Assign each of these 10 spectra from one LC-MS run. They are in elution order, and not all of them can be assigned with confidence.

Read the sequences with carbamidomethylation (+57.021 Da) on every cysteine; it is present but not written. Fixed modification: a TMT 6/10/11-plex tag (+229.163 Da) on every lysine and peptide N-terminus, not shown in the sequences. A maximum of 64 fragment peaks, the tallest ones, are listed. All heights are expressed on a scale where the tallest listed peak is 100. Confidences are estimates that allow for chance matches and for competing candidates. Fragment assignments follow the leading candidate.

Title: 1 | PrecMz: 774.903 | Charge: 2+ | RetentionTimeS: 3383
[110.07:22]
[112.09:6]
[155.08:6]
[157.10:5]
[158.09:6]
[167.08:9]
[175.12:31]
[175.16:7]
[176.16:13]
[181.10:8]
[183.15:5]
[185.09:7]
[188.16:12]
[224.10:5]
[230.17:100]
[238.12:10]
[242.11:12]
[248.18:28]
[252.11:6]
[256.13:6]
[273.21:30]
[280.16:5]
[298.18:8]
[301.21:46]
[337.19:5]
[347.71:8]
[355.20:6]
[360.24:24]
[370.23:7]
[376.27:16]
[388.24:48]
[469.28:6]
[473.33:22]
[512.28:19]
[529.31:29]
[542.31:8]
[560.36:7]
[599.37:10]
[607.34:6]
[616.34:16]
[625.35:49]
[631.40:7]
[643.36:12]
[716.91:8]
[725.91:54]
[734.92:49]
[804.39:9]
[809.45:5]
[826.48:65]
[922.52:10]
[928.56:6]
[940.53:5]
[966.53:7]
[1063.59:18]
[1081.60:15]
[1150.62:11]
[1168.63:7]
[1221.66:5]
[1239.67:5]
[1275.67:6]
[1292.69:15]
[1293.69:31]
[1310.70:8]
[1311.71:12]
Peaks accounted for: 112.09 imm. R-NH3; 155.08 int PG; 157.10 int SP-CO; 158.09 y1-NH3; 167.08 int SP-H2O; 175.12 y1; 185.09 int SP; 224.10 int SPG-H2O; 230.17 intact tag; 242.11 int SPG; 273.21 a1; 280.16 int PLS-H2O; 298.18 int PLS; 301.21 b1; 355.20 int LSPG; 360.24 a2; 370.23 b2-H2O; 388.24 b2; 512.28 y5-NH3; 529.31 y5; 542.31 b4; 616.34 y6; 625.35 b5-H3PO4; 725.91 precursor-H3PO4 2+; 809.45 y8-NH3; 826.48 y8; 922.52 b8-H3PO4; 966.53 y10-H3PO4; 1063.59 y11-H3PO4; 1150.62 y12-H3PO4
Putative IDs: {"ASPGT[+79.9663]PLSPGSLR": "99%"}
Molecular formula: C61[13C]4H111N17[15N]O23P | Matched intensity: 62% | Bond coverage: 7 of 12 | Order not shown by the fragments: P3-G4, P6-L7, P9-L12

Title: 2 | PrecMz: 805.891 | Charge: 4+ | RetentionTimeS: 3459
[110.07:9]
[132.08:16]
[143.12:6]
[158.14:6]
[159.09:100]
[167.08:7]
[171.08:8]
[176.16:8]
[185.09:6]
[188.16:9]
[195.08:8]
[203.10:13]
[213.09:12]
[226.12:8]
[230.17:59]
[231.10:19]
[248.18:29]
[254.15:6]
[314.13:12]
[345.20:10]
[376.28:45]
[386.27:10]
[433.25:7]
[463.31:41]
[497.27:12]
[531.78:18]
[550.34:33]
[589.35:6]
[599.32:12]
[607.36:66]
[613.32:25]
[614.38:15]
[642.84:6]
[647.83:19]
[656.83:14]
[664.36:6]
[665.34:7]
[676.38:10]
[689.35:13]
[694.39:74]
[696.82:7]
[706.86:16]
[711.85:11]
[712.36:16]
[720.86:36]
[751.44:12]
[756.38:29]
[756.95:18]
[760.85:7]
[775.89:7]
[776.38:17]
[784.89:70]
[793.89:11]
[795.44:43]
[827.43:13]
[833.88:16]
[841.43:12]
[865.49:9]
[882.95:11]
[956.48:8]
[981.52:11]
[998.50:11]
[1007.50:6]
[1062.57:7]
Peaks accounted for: 110.07 imm. H; 159.09 imm. W; 203.10 int TE-CO; 213.09 int TE-H2O; 230.17 intact tag; 231.10 int TE; 376.28 y1; 386.27 b1; 433.25 b5 2+; 463.31 y2; 497.27 b6 2+; 531.78 b7-H3PO4 2+; 550.34 y3; 589.35 y4-H2O; 607.36 y4; 613.32 b8-H3PO4 2+; 614.38 b3; 656.83 b9-H3PO4 2+; 676.38 y5-H2O; 694.39 y5; 696.82 b9-H2O 2+; 720.86 b10-H3PO4 2+; 751.44 b4; 756.38 b11-H3PO4 2+; 760.85 b10-H2O 2+; 784.89 b12-H3PO4 2+; 795.44 y6; 833.88 b12 2+; 841.43 b13-H3PO4 2+; 865.49 b5; 956.48 b15-H3PO4 2+; 981.52 y7; 1062.57 b7-H3PO4
Putative IDs: {"RVEHNQS[+79.9663]YSQAGITETEWTSGSSK": "98%"}
Molecular formula: C128[13C]8H213N36[15N]2O50P | Matched intensity: 71% | Bond coverage: 13 of 23 | Order not shown by the fragments: V2-E3, S7-G12, I13-E17

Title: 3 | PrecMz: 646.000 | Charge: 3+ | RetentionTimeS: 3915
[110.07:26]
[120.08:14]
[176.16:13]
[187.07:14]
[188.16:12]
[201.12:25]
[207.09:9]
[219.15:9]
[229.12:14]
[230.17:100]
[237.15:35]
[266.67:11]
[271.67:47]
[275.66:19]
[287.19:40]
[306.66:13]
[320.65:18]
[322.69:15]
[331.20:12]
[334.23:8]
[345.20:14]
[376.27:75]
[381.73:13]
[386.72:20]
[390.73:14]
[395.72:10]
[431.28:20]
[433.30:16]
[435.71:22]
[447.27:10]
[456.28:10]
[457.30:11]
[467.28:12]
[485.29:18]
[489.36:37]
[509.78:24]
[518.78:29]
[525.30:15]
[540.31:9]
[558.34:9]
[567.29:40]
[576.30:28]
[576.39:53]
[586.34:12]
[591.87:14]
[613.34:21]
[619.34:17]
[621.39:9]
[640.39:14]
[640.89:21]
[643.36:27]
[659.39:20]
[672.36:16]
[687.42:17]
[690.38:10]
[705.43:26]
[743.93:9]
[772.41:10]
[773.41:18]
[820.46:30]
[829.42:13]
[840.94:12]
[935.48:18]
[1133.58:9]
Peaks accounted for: 120.08 imm. F; 230.17 intact tag; 237.15 b2 2+; 271.67 b3-H3PO4 2+; 320.65 b3 2+; 345.20 b4-H3PO4 2+; 376.27 y1; 395.72 b5-H3PO4 2+; 435.71 b5-H2O 2+; 456.28 b2-NH3; 489.36 y2; 509.78 b7-H3PO4 2+; 567.29 b8-H3PO4 2+; 576.39 y3; 613.34 precursor-H3PO4 3+; 687.42 y4-H2O; 705.43 y4; 820.46 y5; 935.48 y6; 1133.58 b8-H3PO4
Putative IDs: {"SRS[+79.9663]FTLDDESLK": "98%"}
Molecular formula: C75[13C]8H137N18[15N]2O30P | Matched intensity: 47% | Bond coverage: 8 of 11 | Order not shown by the fragments: S1-R2, F4-L6

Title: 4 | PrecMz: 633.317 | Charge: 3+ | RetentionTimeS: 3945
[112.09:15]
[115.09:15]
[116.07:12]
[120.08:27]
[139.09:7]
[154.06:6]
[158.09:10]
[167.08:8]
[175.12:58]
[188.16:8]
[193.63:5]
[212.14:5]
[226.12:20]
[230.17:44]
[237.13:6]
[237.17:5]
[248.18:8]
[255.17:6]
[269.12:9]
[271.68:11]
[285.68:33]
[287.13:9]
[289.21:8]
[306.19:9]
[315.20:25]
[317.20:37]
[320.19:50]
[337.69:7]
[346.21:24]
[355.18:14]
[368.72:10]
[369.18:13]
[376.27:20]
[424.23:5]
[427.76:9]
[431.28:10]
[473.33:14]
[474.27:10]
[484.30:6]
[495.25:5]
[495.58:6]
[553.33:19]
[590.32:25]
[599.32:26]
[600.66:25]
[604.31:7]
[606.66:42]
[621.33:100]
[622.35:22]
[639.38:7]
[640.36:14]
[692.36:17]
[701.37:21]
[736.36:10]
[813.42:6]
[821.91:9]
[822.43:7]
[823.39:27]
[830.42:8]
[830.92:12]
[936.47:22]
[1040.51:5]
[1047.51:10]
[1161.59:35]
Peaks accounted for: 112.09 imm. R-NH3; 120.08 imm. F; 158.09 y1-NH3; 175.12 y1; 226.12 int PQ; 230.17 intact tag; 285.68 b3 2+; 287.13 y2-NH3; 289.21 a1; 317.20 b1; 320.19 b4-H3PO4 2+; 368.72 b5-H3PO4 2+; 369.18 b4 2+; 474.27 y4; 553.33 b3-NH3; 590.32 b9-H3PO4 2+; 600.66 precursor-H3PO4 3+; 604.31 y5-NH3; 621.33 y5; 639.38 b4-H3PO4; 692.36 b11-H3PO4 2+; 736.36 y6; 813.42 b13-H3PO4 2+; 823.39 y7; 936.47 y8; 1047.51 y9-NH3; 1161.59 y10
Putative IDs: {"SPRS[+79.9663]PQLSDFGLER": "99%"}
Molecular formula: C76[13C]4H130N22[15N]O28P | Matched intensity: 60% | Bond coverage: 9 of 13 | Order not shown by the fragments: P2-R3, P5-Q6, G11-E13

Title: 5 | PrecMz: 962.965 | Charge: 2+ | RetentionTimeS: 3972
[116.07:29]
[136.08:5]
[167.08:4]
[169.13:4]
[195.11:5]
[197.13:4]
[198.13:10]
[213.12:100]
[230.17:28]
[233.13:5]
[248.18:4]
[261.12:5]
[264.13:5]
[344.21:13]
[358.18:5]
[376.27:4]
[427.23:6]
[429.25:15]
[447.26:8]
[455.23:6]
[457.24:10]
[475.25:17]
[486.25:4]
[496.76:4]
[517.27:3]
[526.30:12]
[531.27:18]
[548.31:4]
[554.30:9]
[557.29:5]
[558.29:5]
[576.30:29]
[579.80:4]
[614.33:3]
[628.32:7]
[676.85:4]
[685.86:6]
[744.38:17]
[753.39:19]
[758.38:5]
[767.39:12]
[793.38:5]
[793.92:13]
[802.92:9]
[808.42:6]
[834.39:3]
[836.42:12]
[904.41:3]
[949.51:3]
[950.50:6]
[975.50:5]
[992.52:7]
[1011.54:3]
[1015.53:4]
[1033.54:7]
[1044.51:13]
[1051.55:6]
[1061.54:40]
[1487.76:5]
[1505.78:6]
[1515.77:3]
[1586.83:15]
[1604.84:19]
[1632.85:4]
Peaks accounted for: 116.07 y1; 136.08 imm. Y; 169.13 int VP-CO; 195.11 y2-H2O; 197.13 int VP; 213.12 y2; 230.17 intact tag; 233.13 int PY-CO; 261.12 int PY; 344.21 b1; 358.18 int PPY; 447.26 a2; 455.23 int PPPY; 457.24 b2-H2O; 475.25 b2; 531.27 b7-H3PO4 2+; 548.31 a3; 554.30 int PPPYV; 558.29 b3-H2O; 576.30 b3; 579.80 b8-H3PO4 2+; 628.32 b9-H3PO4 2+; 676.85 b10-H3PO4 2+; 758.38 b11-H3PO4 2+; 808.42 a5; 836.42 b5; 975.50 b6-NH3; 992.52 b6; 1061.54 b7-H3PO4; 1515.77 b11-H3PO4
Putative IDs: {"NMTPYRS[+79.9663]PPPYVPP": "99%"}
Molecular formula: C83[13C]4H131N19[15N]O25PS | Matched intensity: 61% | Bond coverage: 7 of 13 | Order not shown by the fragments: P4-Y5, S7-V12

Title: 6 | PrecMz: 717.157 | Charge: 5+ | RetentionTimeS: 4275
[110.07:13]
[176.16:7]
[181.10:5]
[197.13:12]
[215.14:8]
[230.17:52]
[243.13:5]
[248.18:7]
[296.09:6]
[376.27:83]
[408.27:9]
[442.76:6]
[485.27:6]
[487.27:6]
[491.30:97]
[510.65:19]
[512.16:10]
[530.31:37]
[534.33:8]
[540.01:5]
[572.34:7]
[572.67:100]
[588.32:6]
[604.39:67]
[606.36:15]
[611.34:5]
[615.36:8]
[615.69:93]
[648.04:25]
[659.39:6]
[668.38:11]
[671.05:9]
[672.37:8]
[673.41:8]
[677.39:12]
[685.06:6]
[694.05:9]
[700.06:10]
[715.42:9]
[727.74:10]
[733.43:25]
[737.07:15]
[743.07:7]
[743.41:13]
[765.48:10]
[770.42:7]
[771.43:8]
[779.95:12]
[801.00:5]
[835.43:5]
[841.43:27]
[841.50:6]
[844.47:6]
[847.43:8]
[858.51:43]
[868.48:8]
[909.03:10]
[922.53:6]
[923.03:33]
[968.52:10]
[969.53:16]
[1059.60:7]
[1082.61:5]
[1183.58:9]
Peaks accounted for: 215.14 int LE-CO; 230.17 intact tag; 243.13 int LE; 376.27 y1; 408.27 b3 2+; 491.30 y2; 510.65 b7 3+; 530.31 b5 2+; 534.33 b8 3+; 572.67 b9 3+; 604.39 y3; 615.69 b10 3+; 648.04 b11 3+; 715.42 y4-H2O; 733.43 y4; 765.48 b7 2+; 801.00 b8 2+; 858.51 b9 2+; 923.03 b10 2+; 1059.60 b5
Putative IDs: {"KVEEDLKADEPSS[+79.9663]EES[+79.9663]DLEIDK": "40%", "KVEEDLKADEPS[+79.9663]SEES[+79.9663]DLEIDK": "40%", "KVEEDLKADEPS[+79.9663]S[+79.9663]EESDLEIDK": "20%"}
Localization is not certain.

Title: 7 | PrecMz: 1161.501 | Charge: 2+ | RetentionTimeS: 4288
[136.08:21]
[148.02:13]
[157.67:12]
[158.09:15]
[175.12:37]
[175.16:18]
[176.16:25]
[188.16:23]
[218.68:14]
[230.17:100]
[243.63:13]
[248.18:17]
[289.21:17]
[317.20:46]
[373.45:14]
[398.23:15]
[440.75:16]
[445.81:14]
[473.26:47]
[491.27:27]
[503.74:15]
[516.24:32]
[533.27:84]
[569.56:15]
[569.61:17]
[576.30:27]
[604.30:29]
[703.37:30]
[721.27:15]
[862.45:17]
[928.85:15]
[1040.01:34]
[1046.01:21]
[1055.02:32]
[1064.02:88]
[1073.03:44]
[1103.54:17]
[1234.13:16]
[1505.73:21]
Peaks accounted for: 136.08 imm. Y; 158.09 y1-NH3; 175.12 y1; 230.17 intact tag; 289.21 a1; 317.20 b1; 473.26 b3-H2O; 491.27 b3; 516.24 y5-NH3; 533.27 y5; 604.30 b4-H2O; 703.37 y7
Putative IDs: {"SSSMS[+79.9663]SLTGAYAS[+79.9663]GIPSSSR": "20%", "SSSMSS[+79.9663]LTGAYAS[+79.9663]GIPSSSR": "15%", "SSSMS[+79.9663]S[+79.9663]LTGAYASGIPSSSR": "5%", "SSSMS[+79.9663]SLTGAY[+79.9663]ASGIPSSSR": "5%", "something else": "55%"}
Localization is not certain.

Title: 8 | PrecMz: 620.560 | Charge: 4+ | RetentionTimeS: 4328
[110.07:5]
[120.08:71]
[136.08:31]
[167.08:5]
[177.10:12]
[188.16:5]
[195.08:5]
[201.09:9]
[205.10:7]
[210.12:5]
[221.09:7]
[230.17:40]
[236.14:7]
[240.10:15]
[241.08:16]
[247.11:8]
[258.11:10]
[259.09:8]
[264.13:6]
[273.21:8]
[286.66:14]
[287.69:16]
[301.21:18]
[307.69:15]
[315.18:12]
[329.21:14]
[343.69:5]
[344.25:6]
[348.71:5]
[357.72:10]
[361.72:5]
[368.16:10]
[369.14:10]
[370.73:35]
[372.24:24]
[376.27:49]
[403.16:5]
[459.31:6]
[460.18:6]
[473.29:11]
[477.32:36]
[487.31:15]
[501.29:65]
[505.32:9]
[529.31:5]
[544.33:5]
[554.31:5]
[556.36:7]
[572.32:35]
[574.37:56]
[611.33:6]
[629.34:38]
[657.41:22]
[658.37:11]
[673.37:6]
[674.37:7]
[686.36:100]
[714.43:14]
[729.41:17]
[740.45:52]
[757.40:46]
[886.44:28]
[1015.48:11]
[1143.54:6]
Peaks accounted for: 120.08 imm. F; 136.08 imm. Y; 177.10 int GF-CO; 201.09 int AE; 205.10 int GF; 221.09 int YG; 230.17 intact tag; 240.10 int EQ-H2O; 241.08 int EE-H2O; 258.11 int EQ; 259.09 int EE; 273.21 a1; 287.69 y3 2+; 301.21 b1; 329.21 y4-H3PO4 2+; 344.25 a2; 368.16 int YGF; 372.24 b2; 376.27 y1; 459.31 y2-H2O; 473.29 a3; 477.32 y2; 501.29 b3; 544.33 a4; 554.31 b4-H2O; 556.36 y3-H2O; 572.32 b4; 574.37 y3; 611.33 b5-H2O; 629.34 b5; 657.41 y4-H3PO4; 658.37 a6; 686.36 b6; 729.41 a7; 757.40 b7; 886.44 b8; 1015.48 b9; 1143.54 b10
Putative IDs: {"AAEAGGAEEQYGFLTT[+79.9663]PTK": "99%"}
Molecular formula: C101[13C]8H170N23[15N]2O38P | Matched intensity: 76% | Bond coverage: 13 of 18 | Order not shown by the fragments: Y11-T16

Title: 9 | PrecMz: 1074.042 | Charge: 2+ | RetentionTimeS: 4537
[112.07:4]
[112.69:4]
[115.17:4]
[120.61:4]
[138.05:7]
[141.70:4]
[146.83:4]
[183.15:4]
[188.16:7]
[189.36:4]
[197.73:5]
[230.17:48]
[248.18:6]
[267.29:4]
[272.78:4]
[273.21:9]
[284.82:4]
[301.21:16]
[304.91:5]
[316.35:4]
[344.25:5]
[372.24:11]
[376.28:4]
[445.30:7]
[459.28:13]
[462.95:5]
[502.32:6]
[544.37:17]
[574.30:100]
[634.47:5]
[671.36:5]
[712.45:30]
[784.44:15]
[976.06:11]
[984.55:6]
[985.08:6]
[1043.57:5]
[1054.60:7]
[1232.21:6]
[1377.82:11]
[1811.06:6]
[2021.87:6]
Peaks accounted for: 230.17 intact tag; 273.21 a1; 301.21 b1; 344.25 a2; 372.24 b2; 376.28 y1; 445.30 y2-H3PO4; 459.28 b3; 544.37 y3-H3PO4; 574.30 b4; 671.36 b5; 712.45 y5-H3PO4; 784.44 b6; 984.55 b8
Putative IDs: {"AASDPLLSSVS[+79.9663]PAVS[+79.9663]K": "75%", "AASDPLLSS[+79.9663]VSPAVS[+79.9663]K": "20%"}
Localization is not certain.

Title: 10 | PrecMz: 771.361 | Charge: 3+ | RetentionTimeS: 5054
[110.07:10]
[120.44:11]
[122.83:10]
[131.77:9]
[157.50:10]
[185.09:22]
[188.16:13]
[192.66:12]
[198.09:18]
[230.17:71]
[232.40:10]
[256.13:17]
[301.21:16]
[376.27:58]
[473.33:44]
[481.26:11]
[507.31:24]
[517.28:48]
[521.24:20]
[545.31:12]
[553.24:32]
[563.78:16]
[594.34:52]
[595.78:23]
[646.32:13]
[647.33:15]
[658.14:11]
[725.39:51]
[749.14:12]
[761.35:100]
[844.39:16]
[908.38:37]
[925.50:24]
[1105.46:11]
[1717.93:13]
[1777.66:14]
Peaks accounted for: 230.17 intact tag; 301.21 b1; 376.27 y1; 507.31 y2; 517.28 b3; 594.34 y3; 646.32 b4; 725.39 y4; 761.35 b5; 844.39 b6-CH4SO; 908.38 b6; 925.50 y6; 1105.46 b8-H3PO4
Putative IDs: {"ATDEDM[+15.9949]QS[+79.9663]LASLMSMK": "99%"}
Molecular formula: C86[13C]8H161N20[15N]2O36PS3 | Matched intensity: 59% | Bond coverage: 10 of 15 | Order not shown by the fragments: T2-D3, Q7-A10, S11-L12

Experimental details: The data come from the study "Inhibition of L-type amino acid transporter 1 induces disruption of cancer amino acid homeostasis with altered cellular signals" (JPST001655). The sample was obtained from Homo sapiens. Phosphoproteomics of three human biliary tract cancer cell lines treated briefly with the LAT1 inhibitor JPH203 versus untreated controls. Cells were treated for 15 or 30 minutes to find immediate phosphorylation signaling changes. Tryptic phosphopeptides enriched by Fe(III)-IMAC, TMT 10-plex labeled, mixed, high pH C18 fractionated; nano LC-MS/MS on Q Exactive, MS2-based TMT quantitation. Experimental condition: material: biliary tract cancer cells; strain: KKU-100; time: 30 min; extract: Fe(III)-IMAC phosphopeptide enrichment. Proteolysis: trypsin. Acquired on Q Exactive.